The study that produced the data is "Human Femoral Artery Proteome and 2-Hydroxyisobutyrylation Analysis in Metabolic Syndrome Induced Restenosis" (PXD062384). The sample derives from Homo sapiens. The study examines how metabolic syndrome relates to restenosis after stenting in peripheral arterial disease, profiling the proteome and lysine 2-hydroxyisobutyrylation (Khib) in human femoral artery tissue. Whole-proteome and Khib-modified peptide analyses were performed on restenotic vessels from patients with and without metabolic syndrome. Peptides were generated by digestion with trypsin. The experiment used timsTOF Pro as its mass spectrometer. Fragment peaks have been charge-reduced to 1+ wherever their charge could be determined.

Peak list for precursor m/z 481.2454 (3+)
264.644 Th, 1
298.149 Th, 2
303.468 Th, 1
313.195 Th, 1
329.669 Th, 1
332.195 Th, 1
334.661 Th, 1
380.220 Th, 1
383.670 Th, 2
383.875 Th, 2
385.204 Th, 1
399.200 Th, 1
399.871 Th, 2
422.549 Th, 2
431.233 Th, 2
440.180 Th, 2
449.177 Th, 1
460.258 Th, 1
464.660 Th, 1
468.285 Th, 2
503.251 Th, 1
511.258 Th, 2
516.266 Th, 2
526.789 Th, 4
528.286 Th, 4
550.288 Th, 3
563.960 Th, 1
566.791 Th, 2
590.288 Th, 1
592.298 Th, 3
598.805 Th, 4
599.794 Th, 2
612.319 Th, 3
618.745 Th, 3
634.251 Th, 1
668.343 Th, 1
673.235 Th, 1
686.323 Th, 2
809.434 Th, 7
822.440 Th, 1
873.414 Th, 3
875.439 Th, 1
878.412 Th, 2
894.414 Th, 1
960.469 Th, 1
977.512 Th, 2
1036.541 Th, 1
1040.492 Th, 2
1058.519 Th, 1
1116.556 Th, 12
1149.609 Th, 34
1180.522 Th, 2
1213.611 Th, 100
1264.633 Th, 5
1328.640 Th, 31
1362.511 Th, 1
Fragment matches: y3 (431.23); y4 (528.29); y4^2+ (264.64); y7 (873.41); y9 (1116.56); y10 (1213.61); y11 (1328.64); y4-NH3 (511.26); y5-NH3 (612.32); y10-CH4SO (1149.61); y10-NH3^2+ (598.81); y11-CH4SO (1264.63); internal PSRPM[+15.9949]T (686.32)
Likeliest peptide: IDPSRPM[+15.9949]TPQQR
How sure: 80%
Runners-up: IDPSRP[+15.9949]MTPQQR - 15%
Source protein: Adipocyte enhancer-binding protein 1 (AEBP1, Q8IUX7)
Position in protein: 1005-1016
Observed mass: 1440.714 Da